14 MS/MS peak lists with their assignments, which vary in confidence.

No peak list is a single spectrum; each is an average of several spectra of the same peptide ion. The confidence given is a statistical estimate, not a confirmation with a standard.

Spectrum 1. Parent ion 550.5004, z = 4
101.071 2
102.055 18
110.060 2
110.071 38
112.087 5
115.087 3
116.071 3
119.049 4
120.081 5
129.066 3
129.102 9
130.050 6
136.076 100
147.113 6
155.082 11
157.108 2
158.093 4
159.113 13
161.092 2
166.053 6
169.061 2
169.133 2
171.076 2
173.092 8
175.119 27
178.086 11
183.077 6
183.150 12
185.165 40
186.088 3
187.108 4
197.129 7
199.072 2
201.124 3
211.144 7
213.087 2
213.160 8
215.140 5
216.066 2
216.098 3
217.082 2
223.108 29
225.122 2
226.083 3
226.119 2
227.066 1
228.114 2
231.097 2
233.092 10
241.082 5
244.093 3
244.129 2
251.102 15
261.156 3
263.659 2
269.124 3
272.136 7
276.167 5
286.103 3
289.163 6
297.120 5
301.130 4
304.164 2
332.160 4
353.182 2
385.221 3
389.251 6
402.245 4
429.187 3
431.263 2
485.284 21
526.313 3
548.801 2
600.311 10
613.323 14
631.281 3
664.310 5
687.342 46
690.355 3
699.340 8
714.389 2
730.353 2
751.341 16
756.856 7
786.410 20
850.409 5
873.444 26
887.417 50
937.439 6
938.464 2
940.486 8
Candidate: EAN(deam)EEIDGDERPETSHLTR - secure, 99%
From protein: Dye-decolorizing peroxidase YfeX (yfeX, P76536)
Matched peaks:
y1: 175.119
y2: 276.167
y3: 389.251
y4: 526.313
y4 2+: 263.659
y6: 714.389
y8: 940.486
y9 2+: 548.801
y12 2+: 699.340
y13 2+: 756.856
y1-H2O: 157.108
y1-NH3: 158.093
b2-H2O: 183.077
a1: 102.055
a2: 173.092
immonium H: 110.071
immonium R-NH3: 112.087

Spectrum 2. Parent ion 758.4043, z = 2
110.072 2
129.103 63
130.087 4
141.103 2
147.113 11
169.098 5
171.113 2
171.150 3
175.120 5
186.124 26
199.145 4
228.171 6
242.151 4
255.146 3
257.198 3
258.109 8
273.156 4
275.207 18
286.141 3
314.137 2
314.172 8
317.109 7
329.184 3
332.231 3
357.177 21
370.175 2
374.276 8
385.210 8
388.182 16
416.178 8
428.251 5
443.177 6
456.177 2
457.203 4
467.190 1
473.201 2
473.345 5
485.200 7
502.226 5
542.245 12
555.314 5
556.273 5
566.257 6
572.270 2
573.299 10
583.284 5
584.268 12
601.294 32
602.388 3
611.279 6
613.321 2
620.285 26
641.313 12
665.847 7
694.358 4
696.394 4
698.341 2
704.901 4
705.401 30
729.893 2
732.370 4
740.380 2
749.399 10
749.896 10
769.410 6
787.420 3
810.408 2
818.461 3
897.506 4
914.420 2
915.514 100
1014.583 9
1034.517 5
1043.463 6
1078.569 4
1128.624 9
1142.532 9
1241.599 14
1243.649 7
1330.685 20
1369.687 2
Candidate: ELNSQN(deam)QVLDVKK - probable, 95%
Matched peaks:
y1: 147.113
y2: 275.207
y3: 374.276
y5: 602.388
b3: 357.177
b5: 572.270
b8: 914.420
b10: 1142.532
b11: 1241.599
b12: 1369.687
y1-H2O: 129.103
y1-NH3: 130.087
y2-H2O: 257.198
a3: 329.184
prec-H2O 2+: 749.399
prec-NH3 2+: 749.896

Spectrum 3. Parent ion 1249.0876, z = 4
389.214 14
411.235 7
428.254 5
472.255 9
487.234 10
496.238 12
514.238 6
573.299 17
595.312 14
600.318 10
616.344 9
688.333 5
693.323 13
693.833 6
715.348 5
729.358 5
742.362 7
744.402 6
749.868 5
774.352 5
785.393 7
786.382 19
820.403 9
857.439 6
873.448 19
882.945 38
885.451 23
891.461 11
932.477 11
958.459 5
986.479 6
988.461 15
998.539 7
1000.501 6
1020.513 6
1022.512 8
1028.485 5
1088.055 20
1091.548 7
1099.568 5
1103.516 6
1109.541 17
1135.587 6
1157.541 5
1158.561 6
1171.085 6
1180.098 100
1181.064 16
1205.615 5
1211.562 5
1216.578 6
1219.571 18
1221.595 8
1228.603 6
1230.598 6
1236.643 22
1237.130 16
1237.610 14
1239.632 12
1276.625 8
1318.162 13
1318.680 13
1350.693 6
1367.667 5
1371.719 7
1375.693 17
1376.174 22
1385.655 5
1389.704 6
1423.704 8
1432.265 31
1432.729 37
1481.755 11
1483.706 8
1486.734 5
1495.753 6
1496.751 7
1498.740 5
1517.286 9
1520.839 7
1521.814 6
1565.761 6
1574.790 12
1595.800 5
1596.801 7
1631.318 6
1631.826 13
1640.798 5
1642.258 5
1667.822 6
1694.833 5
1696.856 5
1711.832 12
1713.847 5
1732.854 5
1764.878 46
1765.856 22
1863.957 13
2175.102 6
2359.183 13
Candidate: EGQLDDKEIEIDLAAAPM(ox)GVEIMAPPGMEEMTSQLQSMFQNLGGQK - outside chance, 30%; EGQLDDKEIEIDLAAAPMGVEIM(ox)APPGMEEMTSQLQSMFQNLGGQK - outside chance, 30%; EGQLDDKEIEIDLAAAPMGVEIMAPPGMEEM(ox)TSQLQSMFQNLGGQK - outside chance, 15%; EGQLDDKEIEIDLAAAPMGVEIMAPPGM(ox)EEMTSQLQSMFQNLGGQK - outside chance, 15%
Too few site-determining ions to place the modification firmly.
From protein: ATP-dependent protease ATPase subunit HslU (hslU, P0A6H5)
Matched peaks for the first candidate:
y4: 389.214
y6: 616.344
y7: 744.402
y8: 891.461
y9: 1022.512
y10: 1109.541
y11: 1237.610
y12: 1350.693
y14: 1565.761
y22 2+: 1219.571
b7: 786.382
b9: 1028.485
b10: 1157.541
b12: 1385.655
b12 2+: 693.323
b13: 1498.740
b13 2+: 749.868
b14 2+: 785.393
b15: 1640.798
b16: 1711.832
b26 2+: 1375.693
y10-H2O: 1091.548
b12-H2O: 1367.667
b13-NH3: 1481.755
b16-NH3: 1694.833
b25-H2O 2+: 1318.162
a9: 1000.501
b12 2+ M+1: 693.833
b10 M+1: 1158.561
b25-H2O 2+ M+1: 1318.680
b26 2+ M+1: 1376.174

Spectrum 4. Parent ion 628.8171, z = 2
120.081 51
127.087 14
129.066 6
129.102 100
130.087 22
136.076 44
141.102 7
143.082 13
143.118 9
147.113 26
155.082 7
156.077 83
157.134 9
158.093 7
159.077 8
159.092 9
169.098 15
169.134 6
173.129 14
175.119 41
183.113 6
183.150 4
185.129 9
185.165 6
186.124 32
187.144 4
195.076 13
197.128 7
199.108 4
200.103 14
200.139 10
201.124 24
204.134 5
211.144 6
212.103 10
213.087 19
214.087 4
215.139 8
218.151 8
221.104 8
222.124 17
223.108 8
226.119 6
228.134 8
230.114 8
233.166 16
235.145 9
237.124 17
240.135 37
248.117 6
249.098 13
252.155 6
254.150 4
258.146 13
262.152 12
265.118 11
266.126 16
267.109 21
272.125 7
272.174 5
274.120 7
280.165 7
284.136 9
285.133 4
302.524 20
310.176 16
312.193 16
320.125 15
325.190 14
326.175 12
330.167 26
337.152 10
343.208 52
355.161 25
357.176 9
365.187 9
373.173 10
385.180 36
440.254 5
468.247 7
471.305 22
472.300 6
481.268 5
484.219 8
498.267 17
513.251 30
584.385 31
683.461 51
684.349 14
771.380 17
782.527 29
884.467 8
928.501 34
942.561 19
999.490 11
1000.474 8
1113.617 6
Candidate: EKDLSWITQH - secure, 99%
From protein: Aminomethyltransferase (gcvT, P27248)
Matched peaks:
y1: 156.077
y2: 284.136
y3: 385.180
y4: 498.267
y5: 684.349
y6: 771.380
y7: 884.467
y8: 999.490
b2: 258.146
b3: 373.173
y2-H2O: 266.126
y2-NH3: 267.109
b2-H2O: 240.135
b3-H2O: 355.161
b4-H2O: 468.247
immonium W: 159.092

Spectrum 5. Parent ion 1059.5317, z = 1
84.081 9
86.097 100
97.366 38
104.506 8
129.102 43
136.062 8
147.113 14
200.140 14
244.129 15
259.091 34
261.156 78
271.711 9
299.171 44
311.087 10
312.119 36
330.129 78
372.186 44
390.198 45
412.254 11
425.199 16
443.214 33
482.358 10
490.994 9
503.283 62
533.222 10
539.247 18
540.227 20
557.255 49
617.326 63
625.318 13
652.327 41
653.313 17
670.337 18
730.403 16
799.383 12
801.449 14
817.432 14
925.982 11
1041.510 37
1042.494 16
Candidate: EEALNLENK - secure, 99%
From protein: Fatty acid oxidation complex subunit alpha (fadB, P21177)
Matched peaks:
y1: 147.113
y2: 261.156
y3: 390.198
y4: 503.283
y5: 617.326
y6: 730.403
y7: 801.449
b2: 259.091
b3: 330.129
b4: 443.214
b5: 557.255
b6: 670.337
b7: 799.383
y1-H2O: 129.102
y3-H2O: 372.186
b4-H2O: 425.199
b5-H2O: 539.247
b5-NH3: 540.227
b6-H2O: 652.327
b6-NH3: 653.313
prec-H2O: 1041.510
prec-NH3: 1042.494
int ALN: 299.171
int ALNL: 412.254
immonium K-NH3: 84.081
immonium L/I: 86.097

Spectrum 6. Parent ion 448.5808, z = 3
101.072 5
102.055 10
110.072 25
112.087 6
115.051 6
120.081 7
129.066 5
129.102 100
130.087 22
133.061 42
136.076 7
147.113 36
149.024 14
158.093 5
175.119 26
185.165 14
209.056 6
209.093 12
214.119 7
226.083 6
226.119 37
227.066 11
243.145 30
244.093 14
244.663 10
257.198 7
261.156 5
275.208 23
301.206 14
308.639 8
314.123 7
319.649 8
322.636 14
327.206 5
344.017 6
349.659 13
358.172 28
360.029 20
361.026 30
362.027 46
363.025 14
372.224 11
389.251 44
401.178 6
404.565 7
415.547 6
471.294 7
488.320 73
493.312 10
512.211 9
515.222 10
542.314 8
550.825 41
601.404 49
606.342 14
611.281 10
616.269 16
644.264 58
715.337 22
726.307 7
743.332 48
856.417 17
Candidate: DQDREVLVNKK - secure, 99%
From protein: Phosphotransferase RcsD (rcsD, P39838)
Matched peaks:
y1: 147.113
y2: 275.208
y3: 389.251
y4: 488.320
y4 2+: 244.663
y5: 601.404
y5 2+: 301.206
y8 2+: 493.312
y9 2+: 550.825
b2: 244.093
b4: 515.222
b5: 644.264
b5 2+: 322.636
b6: 743.332
b7: 856.417
y1-H2O: 129.102
y1-NH3: 130.087
y2-H2O: 257.198
y3-NH3: 372.224
y4-NH3: 471.294
y9-NH3 2+: 542.314
y10-NH3 2+: 606.342
b2-H2O: 226.083
b2-NH3: 227.066
b5-NH3 2+: 314.123
b6-NH3: 726.307
a5: 616.269
a6: 715.337
int VN: 214.119
int NK: 243.145
int LVN: 327.206
int DRE: 401.178
immonium Q: 101.072
immonium E: 102.055
immonium R-NH3: 112.087

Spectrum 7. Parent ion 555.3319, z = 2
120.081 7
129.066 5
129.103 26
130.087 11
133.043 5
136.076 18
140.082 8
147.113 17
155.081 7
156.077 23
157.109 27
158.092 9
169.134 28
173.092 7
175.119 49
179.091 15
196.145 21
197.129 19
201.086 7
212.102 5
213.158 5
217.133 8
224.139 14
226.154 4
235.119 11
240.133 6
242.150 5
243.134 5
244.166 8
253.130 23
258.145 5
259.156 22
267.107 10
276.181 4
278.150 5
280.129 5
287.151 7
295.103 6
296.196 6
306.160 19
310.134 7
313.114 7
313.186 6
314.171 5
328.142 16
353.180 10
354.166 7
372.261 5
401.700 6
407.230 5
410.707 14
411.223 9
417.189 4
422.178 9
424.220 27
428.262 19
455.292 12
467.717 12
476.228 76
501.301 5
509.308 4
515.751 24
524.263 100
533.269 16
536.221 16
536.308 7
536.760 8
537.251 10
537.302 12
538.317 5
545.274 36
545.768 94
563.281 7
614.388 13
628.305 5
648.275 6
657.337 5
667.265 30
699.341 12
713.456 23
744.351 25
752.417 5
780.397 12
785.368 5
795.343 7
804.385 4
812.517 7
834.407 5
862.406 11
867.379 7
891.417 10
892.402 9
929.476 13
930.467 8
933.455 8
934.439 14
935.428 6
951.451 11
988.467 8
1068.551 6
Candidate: EAPVVIEKPK - probable, 90%
From protein: Protein TonB (tonB, P02929)
Matched peaks:
y1: 147.113
y2: 244.166
y3: 372.261
y4: 501.301
y5: 614.388
y6: 713.456
y7: 812.517
y8 2+: 455.292
b2: 201.086
y1-H2O: 129.103
y1-NH3: 130.087
y2-H2O: 226.154
b3-H2O: 280.129
a2: 173.092

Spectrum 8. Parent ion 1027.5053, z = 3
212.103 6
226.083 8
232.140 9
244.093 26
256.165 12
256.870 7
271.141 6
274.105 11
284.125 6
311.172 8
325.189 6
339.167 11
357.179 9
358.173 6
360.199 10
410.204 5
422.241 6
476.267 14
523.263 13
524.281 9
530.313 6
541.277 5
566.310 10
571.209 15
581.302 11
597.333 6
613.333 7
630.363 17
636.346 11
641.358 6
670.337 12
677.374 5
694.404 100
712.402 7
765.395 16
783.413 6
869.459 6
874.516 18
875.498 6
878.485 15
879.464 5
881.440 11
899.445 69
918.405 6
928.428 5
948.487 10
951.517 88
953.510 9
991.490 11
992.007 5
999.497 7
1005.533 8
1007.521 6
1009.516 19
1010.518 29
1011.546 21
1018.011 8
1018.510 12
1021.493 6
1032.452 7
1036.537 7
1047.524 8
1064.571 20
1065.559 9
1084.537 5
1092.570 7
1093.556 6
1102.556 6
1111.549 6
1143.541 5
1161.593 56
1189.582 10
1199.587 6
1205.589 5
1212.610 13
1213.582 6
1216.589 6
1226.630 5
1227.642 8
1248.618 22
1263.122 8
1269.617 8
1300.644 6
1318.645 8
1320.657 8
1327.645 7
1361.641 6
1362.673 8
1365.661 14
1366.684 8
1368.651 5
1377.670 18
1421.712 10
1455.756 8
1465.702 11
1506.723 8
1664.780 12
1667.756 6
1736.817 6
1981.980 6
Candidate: ENIAQTWQQPEHYDLYIPAITWHAR - secure, 99%
From protein: Lipid A palmitoyltransferase PagP (pagP, P37001)
Matched peaks:
y5: 670.337
y6: 783.413
y8: 951.517
y8 2+: 476.267
y9: 1064.571
y10: 1227.642
y12: 1455.756
y14 2+: 878.485
y16: 1981.980
y16 2+: 991.490
y19 2+: 1212.610
y20 2+: 1263.122
y22 2+: 1362.673
b2: 244.093
b3: 357.179
y6-H2O: 765.395
y9-NH3 2+: 524.281
y14-H2O 2+: 869.459
y21-NH3 2+: 1318.645
b2-H2O: 226.083
b3-H2O: 339.167
b4-H2O: 410.204
b15-H2O 2+: 918.405
prec-H2O 3+: 1021.493
y16 2+ M+1: 992.007
y9 M+1: 1065.559

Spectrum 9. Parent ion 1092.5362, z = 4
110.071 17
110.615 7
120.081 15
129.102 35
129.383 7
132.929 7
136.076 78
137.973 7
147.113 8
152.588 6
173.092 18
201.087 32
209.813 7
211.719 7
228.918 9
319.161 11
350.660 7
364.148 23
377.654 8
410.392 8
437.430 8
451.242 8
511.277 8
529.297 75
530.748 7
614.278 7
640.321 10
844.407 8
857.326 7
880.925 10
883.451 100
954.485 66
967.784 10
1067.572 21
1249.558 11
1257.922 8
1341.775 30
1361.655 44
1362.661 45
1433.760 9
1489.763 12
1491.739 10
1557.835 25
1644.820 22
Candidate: EAYFAAFREYLKQAYGQALAMYHGQTYQIAPEQPLGDK - probable, 90%
From protein: Intermembrane phospholipid transport system binding protein MlaC (mlaC, P0ADV7)
Matched peaks:
y1: 147.113
y3: 319.161
y5: 529.297
y8: 883.451
y9: 954.485
y10: 1067.572
y15: 1644.820
b2: 201.087
b3: 364.148
b11: 1361.655
b12: 1489.763
y1-H2O: 129.102
y6-NH3: 640.321
a2: 173.092
immonium H: 110.071
immonium F: 120.081
immonium Y: 136.076
b11 M+1: 1362.661

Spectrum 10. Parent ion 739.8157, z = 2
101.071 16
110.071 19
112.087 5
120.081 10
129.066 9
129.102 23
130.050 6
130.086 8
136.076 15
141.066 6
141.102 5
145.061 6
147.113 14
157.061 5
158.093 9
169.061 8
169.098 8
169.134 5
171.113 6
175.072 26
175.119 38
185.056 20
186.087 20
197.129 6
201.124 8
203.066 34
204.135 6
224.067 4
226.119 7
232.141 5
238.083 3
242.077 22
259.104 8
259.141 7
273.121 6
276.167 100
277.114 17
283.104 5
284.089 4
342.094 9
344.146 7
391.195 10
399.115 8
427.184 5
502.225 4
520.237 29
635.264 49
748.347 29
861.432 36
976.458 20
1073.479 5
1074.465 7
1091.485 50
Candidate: DSGQN(deam)DLIDEDTR - secure, 99%
From protein: Magnesium and cobalt efflux protein CorC (corC, P0AE78)
Matched peaks:
y1: 175.119
y2: 276.167
y3: 391.195
y4: 520.237
y5: 635.264
y6: 748.347
y7: 861.432
y8: 976.458
y9: 1091.485
b2: 203.066
y1-NH3: 158.093
y2-NH3: 259.141
y4-H2O: 502.225
y9-H2O: 1073.479
y9-NH3: 1074.465
b2-H2O: 185.056
b3-H2O: 242.077
a2: 175.072
int SG: 145.061
int GQ: 186.087
int SGQ: 273.121
int N(deam)DL: 344.146
immonium Q: 101.071
immonium R-NH3: 112.087

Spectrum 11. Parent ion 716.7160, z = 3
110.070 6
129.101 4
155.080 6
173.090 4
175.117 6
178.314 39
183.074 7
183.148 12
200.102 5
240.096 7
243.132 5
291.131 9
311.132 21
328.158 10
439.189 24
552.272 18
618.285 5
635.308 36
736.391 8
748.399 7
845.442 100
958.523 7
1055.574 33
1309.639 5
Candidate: E(pyro)AQQLLALEN(deam)PLPLPAYER - secure, 99%
From protein: Glycine--tRNA ligase alpha subunit (glyQ, P00960)
Matched peaks:
y1: 175.117
y5: 635.308
y7: 845.442
y8: 958.523
y9: 1055.574
b2: 183.074
b3: 311.132
b4: 439.189
b5: 552.272
b7: 736.391
y5-NH3: 618.285
a2: 155.080
int AQ: 200.102
int LE: 243.132
int AQQ: 328.158

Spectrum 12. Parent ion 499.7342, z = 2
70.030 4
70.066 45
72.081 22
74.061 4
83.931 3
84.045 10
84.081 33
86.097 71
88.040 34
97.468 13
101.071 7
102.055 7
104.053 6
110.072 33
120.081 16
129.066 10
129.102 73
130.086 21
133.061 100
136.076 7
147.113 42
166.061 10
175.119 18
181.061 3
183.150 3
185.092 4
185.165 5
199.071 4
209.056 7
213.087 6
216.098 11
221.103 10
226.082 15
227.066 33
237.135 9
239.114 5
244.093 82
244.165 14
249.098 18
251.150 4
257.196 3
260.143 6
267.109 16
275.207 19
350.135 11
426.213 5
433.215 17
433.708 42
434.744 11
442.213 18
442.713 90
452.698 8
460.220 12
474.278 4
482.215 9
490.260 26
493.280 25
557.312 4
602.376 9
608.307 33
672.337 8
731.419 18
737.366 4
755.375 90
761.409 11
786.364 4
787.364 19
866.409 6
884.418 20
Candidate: DQFN(deam)SMKK - secure, 99%
From protein: Cytochrome bd-I ubiquinol oxidase subunit 1 (cydA, P0ABJ9)
Matched peaks:
y1: 147.113
y2: 275.207
y4: 493.280
y5: 608.307
y6: 755.375
b2: 244.093
y1-H2O: 129.102
y1-NH3: 130.086
y2-H2O: 257.196
y6-H2O: 737.366
y7-NH3: 866.409
y7-H2O 2+: 433.215
y7-NH3 2+: 433.708
b2-H2O: 226.082
b2-NH3: 227.066
a1: 88.040
a2: 216.098
int FN(deam)S: 350.135
immonium Q-NH3: 84.045
immonium K-NH3: 84.081
immonium Q: 101.071
immonium M: 104.053
immonium F: 120.081

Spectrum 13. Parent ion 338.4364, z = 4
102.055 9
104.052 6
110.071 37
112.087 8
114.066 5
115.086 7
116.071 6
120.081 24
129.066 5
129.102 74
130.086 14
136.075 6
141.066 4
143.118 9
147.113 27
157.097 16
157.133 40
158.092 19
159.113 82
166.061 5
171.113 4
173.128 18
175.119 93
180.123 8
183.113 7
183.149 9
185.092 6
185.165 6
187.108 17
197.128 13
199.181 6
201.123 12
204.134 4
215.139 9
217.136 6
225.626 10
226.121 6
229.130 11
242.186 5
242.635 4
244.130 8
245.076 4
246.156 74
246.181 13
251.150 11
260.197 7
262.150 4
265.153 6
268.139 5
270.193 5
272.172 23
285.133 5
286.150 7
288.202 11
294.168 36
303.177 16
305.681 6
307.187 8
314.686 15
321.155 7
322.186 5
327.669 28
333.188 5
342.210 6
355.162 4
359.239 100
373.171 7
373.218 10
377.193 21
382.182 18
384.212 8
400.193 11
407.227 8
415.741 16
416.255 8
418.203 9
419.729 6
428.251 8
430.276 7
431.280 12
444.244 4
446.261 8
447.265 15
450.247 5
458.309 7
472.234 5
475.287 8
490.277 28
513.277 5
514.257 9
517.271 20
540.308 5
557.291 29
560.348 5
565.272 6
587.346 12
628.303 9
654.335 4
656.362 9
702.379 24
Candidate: ERNLALHVDGAR - secure, 99%
From protein: Low specificity L-threonine aldolase (ltaE, P75823)
Matched peaks:
y1: 175.119
y2: 246.156
y3: 303.177
y4: 418.203
y5: 517.271
y6: 654.335
y6 2+: 327.669
y7 2+: 384.212
y8 2+: 419.729
b2: 286.150
b3: 400.193
b4: 513.277
y1-NH3: 158.092
y2-NH3: 229.130
b2-H2O: 268.139
b3-H2O: 382.182
a1: 102.055
int ALH: 322.186
immonium H: 110.071
immonium R-NH3: 112.087

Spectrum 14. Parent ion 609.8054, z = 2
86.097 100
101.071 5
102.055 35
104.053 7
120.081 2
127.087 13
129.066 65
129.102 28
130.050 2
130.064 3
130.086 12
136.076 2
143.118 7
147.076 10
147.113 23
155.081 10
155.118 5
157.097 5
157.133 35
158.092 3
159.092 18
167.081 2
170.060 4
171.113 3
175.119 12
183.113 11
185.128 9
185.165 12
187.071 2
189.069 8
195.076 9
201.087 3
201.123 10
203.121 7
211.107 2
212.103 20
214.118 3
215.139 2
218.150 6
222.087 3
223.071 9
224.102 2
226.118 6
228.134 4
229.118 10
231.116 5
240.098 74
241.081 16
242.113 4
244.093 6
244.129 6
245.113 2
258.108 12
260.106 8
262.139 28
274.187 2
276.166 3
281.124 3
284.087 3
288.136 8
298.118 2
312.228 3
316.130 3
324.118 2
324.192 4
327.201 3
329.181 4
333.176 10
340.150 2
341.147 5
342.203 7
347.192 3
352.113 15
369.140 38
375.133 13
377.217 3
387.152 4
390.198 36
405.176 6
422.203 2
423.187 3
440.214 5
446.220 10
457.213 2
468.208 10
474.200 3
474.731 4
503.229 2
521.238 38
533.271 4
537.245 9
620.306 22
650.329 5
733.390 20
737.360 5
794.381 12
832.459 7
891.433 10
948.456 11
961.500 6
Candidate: EQEVLVMGADK - secure, 99%
Matched peaks:
y1: 147.113
y2: 262.139
y3: 333.176
y4: 390.198
y5: 521.238
y6: 620.306
y7: 733.390
y8: 832.459
y9: 961.500
b2: 258.108
b3: 387.152
y1-H2O: 129.102
y1-NH3: 130.086
y2-H2O: 244.129
y2-NH3: 245.113
y5-H2O: 503.229
b2-H2O: 240.098
b2-NH3: 241.081
b3-H2O: 369.140
b4-H2O: 468.208
a1: 102.055
int GA: 129.066
int AD: 187.071
int MG: 189.069
int EV-CO: 201.123
int VM-CO: 203.121
int EV-H2O: 211.107
int EV: 229.118
int VM: 231.116
int GAD: 244.093
int MGA: 260.106
int VMG: 288.136
int VLV: 312.228
int EVL-H2O: 324.192
int EVL: 342.203
int MGAD: 375.133
immonium L/I: 86.097
immonium Q: 101.071
immonium M: 104.053

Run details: The sample under study is from Escherichia coli. Which fragmentation method? HCD.